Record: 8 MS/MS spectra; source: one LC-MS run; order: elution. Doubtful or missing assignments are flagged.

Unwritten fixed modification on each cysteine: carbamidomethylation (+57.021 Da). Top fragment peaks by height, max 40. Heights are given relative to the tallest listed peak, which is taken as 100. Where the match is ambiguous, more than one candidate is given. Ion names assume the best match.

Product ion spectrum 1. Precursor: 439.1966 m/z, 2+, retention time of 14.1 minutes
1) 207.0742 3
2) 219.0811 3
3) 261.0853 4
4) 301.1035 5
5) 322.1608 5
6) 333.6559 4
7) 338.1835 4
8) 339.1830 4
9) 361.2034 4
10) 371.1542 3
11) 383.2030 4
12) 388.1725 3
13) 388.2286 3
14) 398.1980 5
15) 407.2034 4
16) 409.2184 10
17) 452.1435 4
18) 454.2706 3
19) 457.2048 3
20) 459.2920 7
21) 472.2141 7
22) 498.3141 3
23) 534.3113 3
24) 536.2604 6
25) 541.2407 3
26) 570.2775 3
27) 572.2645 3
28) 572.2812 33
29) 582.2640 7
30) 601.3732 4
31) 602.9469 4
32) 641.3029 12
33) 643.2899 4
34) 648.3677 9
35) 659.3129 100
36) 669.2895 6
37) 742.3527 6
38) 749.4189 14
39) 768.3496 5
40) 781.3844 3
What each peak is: 338.1835 is y2 +YR, 409.2184 is y3 +A, 572.2812 is y4 +Y, 659.3129 is y5 +S, 219.0811 is b2 +AM[+15.9949], 641.3029 is y5-H2O, 742.3527 is y6-CH4SO
Call: AM[+15.9949]SYAYR
ID confidence: 0.99
Mass error: -1.5 ppm
Backbone bonds with an ion: 4 of 6
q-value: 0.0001
Observed mass: 876.379 Da
Order taken from the database: A1-M2, Y6-R7

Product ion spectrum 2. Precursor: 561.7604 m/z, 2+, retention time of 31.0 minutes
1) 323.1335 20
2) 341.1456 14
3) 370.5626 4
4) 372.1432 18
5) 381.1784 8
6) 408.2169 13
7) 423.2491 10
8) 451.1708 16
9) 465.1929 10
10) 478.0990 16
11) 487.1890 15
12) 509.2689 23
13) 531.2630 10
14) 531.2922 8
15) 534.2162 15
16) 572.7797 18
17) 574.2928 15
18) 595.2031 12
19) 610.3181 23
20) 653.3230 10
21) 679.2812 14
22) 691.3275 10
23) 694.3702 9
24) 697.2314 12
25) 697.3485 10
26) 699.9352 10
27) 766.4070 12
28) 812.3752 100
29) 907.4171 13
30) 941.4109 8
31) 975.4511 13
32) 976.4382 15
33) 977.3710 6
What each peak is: 408.2169 is y3 +FNK, 509.2689 is y4 +T, 610.3181 is y5 +T, 697.3485 is y6 +S, 812.3752 is y7 +D
Call: FYDSTTFNK
ID confidence: 0.99
Mass error: +2.9 ppm
Backbone bonds with an ion: 5 of 8
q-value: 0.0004
Observed mass: 1121.506 Da
Order taken from the database: F1-Y2, F7-K9

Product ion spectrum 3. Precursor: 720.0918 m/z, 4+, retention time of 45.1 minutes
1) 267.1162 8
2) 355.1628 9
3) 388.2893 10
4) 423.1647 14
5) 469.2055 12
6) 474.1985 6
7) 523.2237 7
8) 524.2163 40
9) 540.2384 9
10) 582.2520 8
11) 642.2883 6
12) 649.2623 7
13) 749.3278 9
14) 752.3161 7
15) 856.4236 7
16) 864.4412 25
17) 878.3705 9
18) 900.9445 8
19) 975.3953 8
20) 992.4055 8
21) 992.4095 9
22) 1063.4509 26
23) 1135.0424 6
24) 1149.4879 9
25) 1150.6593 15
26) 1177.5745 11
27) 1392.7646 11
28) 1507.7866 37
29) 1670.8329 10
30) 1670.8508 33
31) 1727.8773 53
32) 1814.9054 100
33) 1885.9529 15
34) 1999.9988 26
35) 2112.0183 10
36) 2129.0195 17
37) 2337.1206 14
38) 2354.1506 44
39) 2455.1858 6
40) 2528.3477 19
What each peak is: 388.2893 is y3 +KLK, 1150.6593 is y10, 1392.7646 is y12 +QN, 1507.7866 is y13 +D, 1670.8508 is y14 +Y, 1727.8773 is y15 +G, 864.4412 is y15²⁺, 1814.9054 is y16 +S, 1885.9529 is y17 +A, 1999.9988 is y18 +N, 2129.0195 is y19 +E, 2354.1506 is y21 +PQ, 1177.5745 is y21²⁺, 2455.1858 is y22 +T, 423.1647 is b3 +YMQ, 524.2163 is b4 +T, 749.3278 is b6 +PQ, 878.3705 is b7 +E, 992.4095 is b8 +N, 1063.4509 is b9 +A, 2112.0183 is y19-NH3, 2337.1206 is y21-NH3, 975.3953 is b8-NH3, 267.1162 is a2, 355.1628 is internal-PQE, 469.2055 is internal-PQEN, 540.2384 is internal-PQENA
Call: YMQTPQENASGYDQNSPINHVDKLK
ID confidence: 0.99
Mass error: -0.6 ppm
Backbone bonds with an ion: 12 of 24
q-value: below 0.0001
Observed mass: 2876.338 Da
Order taken from the database: Y1-Q3, P5-Q6, Q14-N15, S16-D22, K23-K25

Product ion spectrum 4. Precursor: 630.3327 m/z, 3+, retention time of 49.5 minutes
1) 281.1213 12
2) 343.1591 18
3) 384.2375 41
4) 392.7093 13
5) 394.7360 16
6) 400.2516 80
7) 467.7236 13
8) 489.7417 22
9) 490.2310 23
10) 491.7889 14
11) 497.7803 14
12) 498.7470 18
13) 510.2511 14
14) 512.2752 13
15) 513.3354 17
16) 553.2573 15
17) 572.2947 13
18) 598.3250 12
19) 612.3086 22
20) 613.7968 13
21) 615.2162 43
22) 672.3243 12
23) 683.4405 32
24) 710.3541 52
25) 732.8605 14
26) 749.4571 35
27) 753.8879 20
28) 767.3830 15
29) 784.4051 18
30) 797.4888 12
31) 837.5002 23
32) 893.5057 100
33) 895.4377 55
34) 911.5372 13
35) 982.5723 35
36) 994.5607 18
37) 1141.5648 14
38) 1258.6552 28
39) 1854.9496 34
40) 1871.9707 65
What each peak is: 749.4571 is y6, 893.5057 is y8 +GS, 994.5607 is y9 +T, 497.7803 is y9²⁺, 384.2375 is b3 +RVQ, 710.3541 is b7, 767.3830 is b8 +G, 895.4377 is b9 +Q, 498.7470 is b10²⁺ +T, 489.7417 is b10-H2O²⁺, 490.2310 is b10-NH3²⁺, 732.8605 is b15-H2O²⁺
Call: RVQPDGGGQTGSTLQIFK
ID confidence: 0.90
Mass error: -2.1 ppm
Backbone bonds with an ion: 6 of 17
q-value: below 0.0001
Observed mass: 1887.976 Da
Order taken from the database: R1-Q3, P4-G7, G11-S12, T13-K18

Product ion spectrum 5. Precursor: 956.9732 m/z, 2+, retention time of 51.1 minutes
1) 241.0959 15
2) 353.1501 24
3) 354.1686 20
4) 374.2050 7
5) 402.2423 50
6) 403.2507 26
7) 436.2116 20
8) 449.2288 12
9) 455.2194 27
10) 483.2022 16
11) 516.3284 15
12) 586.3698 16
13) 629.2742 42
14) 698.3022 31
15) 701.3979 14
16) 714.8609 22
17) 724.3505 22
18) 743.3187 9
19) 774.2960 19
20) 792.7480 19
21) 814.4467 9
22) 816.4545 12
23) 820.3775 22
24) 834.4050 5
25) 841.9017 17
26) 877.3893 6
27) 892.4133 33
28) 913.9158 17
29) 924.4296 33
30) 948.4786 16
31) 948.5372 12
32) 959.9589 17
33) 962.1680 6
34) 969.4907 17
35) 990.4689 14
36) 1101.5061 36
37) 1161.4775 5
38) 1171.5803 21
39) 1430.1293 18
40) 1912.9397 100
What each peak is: 402.2423 is y3 +NIR, 586.3698 is y5 +AI, 814.4467 is y7 +NN, 1171.5803 is y10 +NDQ, 629.2742 is b5, 354.1686 is b3-H2O, 483.2022 is b4-NH3, 724.3505 is b6-H2O
Call: EIEQELNDQNNAINIR
ID confidence: 0.90
Mass error: +1.7 ppm
Backbone bonds with an ion: 5 of 15
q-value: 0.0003
Observed mass: 1911.932 Da
Order taken from the database: E1-E5, N7-Q9, A12-I13, N14-R16

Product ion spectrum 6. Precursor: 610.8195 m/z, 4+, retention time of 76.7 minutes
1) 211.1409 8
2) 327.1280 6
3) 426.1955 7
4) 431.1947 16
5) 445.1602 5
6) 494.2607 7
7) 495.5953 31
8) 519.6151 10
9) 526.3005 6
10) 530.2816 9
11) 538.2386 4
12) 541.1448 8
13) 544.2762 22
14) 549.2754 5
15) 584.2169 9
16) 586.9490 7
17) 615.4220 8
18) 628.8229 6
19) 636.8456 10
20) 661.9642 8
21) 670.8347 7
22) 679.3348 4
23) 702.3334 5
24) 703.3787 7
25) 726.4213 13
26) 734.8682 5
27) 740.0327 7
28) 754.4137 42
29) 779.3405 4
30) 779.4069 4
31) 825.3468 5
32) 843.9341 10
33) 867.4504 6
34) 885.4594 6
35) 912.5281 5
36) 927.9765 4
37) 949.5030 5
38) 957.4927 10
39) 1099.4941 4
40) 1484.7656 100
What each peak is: 615.4220 is y5, 530.2816 is y8²⁺ +FCH, 636.8456 is y10²⁺ +NV, 1484.7656 is y12 +PD, 495.5953 is y12³⁺, 843.9341 is y14²⁺ +MA, 211.1409 is b2 +LP, 544.2762 is b5 +EGF, 754.4137 is b7 +PL, 885.4594 is b8 +M, 867.4504 is b8-H2O, 726.4213 is a7, 327.1280 is internal-PDN, 426.1955 is internal-PDNV, 431.1947 is internal-PEGF
Call: LPEGFPLMAPDNVFCHLNLKK
ID confidence: 0.90
Mass error: +1.9 ppm
Backbone bonds with an ion: 8 of 20
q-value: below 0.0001
Observed mass: 2439.249 Da
Order taken from the database: L1-P2, E3-F5, P6-L7, P10-D11, N12-V13, F14-H16, L17-K21

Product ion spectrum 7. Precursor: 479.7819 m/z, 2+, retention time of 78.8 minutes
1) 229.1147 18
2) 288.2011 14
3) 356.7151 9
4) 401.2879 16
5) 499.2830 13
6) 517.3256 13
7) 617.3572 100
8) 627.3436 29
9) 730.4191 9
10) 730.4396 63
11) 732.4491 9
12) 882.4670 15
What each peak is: 288.2011 is y2 +LR, 401.2879 is y3 +I, 617.3572 is y5 +TD, 730.4396 is y6 +L, 229.1147 is b2 +DL, 499.2830 is y4-NH3, 356.7151 is y6-H2O²⁺
Call: DLLTDILR
ID confidence: 0.99
Mass error: -0.3 ppm
Backbone bonds with an ion: 4 of 7
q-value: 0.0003
Observed mass: 957.549 Da
Order taken from the database: D1-L2, T4-D5, L7-R8

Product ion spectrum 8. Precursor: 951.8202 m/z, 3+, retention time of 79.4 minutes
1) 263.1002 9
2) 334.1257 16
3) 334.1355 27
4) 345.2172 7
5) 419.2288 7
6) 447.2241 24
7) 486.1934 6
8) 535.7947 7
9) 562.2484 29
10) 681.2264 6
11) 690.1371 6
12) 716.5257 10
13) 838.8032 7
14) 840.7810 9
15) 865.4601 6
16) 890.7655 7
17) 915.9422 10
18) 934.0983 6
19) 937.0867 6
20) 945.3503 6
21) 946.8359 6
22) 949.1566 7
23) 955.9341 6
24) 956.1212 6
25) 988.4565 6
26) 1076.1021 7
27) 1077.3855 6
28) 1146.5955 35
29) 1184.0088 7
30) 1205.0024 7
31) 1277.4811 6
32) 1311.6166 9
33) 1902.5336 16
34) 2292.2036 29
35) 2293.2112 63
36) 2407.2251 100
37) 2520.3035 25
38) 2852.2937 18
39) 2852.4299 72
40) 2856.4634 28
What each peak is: 2292.2036 is y20, 1146.5955 is y20²⁺, 2407.2251 is y21 +D, 2520.3035 is y22 +I, 263.1002 is b2 +DF, 334.1355 is b3 +A, 447.2241 is b4 +I, 562.2484 is b5 +D, 419.2288 is a4, 2293.2112 is y20 iso1
Call: DFAIDPTGNYLLVGHQYTNDIVIFK
ID confidence: 0.60
Observed mass: 2852.439 Da

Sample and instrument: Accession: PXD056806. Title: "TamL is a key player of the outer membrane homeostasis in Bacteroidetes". Sample source (organism): Flavobacterium johnsoniae. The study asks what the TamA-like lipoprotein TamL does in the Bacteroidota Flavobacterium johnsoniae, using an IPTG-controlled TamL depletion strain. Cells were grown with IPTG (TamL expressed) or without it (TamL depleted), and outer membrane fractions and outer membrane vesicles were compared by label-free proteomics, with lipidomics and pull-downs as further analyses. Conditions of this sample: medium: CYE medium. Enzyme used for proteolysis: trypsin. Measurements were performed with timsTOF Pro as the instrument.